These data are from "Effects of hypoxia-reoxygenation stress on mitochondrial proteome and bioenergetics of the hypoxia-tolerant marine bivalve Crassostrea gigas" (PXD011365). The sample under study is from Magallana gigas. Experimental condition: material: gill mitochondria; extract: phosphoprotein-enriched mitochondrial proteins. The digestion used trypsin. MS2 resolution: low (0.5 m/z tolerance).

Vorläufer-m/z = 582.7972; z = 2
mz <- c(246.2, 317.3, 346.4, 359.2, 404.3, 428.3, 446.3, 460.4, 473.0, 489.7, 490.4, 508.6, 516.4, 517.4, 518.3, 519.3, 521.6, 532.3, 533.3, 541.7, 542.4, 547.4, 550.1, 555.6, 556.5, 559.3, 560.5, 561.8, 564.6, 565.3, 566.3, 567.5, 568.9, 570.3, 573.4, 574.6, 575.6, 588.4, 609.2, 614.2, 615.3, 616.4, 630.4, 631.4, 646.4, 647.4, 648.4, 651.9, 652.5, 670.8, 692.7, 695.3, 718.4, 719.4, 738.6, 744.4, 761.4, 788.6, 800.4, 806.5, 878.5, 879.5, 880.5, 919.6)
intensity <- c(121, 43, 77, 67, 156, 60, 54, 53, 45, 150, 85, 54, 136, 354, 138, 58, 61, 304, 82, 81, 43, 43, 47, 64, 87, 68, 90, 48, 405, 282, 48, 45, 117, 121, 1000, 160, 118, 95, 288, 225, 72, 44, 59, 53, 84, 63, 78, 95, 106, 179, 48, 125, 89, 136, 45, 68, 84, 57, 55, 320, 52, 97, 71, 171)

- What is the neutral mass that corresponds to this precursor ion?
  1163.580 Da, the result of (m/z minus 1.00728) times 2.

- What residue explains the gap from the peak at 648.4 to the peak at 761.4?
  The match is leucine or isoleucine (L/I): gap 113.0, residue mass 113.1.

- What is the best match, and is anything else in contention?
  1. MNISMAISAAR, probability 99%

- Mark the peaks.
  b2 or y2 at 246.2 | y3 at 317.3 | b3 at 359.2 | y4 at 404.3 | b4-H2O at 428.3 | b4 at 446.3 | y5 at 517.4 | y5 isotope at 518.3 | b5-H2O at 559.3 | p-H2O^2+ at 573.4 | y6 at 588.4 | b6-H2O at 630.4 | b6 at 648.4 | y7 at 719.4 | b7-NH3 at 744.4 | b7 at 761.4 | y8 at 806.5 | y9 at 919.6

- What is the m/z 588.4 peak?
  The signal at m/z 588.4 corresponds to y6, namely the last 6 residues (AISAAR), charge 1+.

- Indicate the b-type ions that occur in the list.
  b3, b4, b6 and b7.